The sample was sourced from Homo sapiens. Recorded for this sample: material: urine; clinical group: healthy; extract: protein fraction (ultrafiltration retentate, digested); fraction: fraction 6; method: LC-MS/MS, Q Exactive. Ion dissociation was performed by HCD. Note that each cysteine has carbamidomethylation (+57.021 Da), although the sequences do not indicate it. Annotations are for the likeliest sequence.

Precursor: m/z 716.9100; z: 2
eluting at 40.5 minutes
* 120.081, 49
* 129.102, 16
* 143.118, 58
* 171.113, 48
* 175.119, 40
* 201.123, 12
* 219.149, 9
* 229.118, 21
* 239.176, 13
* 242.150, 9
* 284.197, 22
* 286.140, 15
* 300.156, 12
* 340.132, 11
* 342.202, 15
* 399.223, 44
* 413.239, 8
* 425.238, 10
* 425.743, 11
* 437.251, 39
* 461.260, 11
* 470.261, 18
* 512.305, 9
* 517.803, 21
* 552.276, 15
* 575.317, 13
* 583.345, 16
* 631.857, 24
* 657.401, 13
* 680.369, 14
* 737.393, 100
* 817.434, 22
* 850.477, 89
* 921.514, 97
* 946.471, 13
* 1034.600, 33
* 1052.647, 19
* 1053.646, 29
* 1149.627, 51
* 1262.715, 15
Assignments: y1 175.119 | y3 437.251 | y4 552.276 | y5 680.369 | y6 737.393 | y7 850.477 | y7^2 425.743 | y8 921.514 | y8^2 461.260 | y9 1034.600 | y9^2 517.803 | y10 1149.627 | y10^2 575.317 | y11 1262.715 | y11^2 631.857 | b2 171.113 | b3 284.197 | b4 399.223 | b5 512.305 | b6 583.345 | a2 143.118 | internal-LD-28 201.123 | internal-LD 229.118 | internal-ALG 242.150 | internal-DLA 300.156 | internal-LLD 342.202 | internal-LDLA 413.239
What it could be:
1. GLLDLALGKDYVR 0.99
Modified residues: none
Elemental formula: C65H109N17O19
Theoretical neutral mass: 1431.8086 Da